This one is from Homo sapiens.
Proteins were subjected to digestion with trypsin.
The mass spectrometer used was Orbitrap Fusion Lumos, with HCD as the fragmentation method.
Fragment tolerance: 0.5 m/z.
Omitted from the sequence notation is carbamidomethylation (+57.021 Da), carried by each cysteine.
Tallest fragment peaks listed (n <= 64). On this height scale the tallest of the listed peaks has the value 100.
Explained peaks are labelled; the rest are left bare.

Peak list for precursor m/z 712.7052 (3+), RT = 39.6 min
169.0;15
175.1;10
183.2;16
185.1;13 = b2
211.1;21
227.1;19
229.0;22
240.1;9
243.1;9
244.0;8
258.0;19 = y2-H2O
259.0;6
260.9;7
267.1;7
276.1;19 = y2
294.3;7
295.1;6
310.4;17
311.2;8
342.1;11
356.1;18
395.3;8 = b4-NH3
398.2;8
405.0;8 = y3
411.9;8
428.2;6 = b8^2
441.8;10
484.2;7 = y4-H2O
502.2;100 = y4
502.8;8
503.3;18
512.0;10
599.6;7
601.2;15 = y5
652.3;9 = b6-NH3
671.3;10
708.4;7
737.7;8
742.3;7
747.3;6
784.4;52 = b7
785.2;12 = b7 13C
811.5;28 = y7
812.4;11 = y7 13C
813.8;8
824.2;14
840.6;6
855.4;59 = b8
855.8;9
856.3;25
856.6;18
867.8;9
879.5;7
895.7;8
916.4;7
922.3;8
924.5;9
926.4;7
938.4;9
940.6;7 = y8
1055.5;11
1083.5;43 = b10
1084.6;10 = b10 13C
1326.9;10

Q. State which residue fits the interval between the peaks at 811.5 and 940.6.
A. The gap is 129.1, which matches glutamate (E), residue mass 129.0.

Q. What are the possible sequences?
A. {"LAARQEDAPMIEPLVPEEK": 0.99}

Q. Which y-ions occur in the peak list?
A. y2, y3, y4, y5, y7 and y8.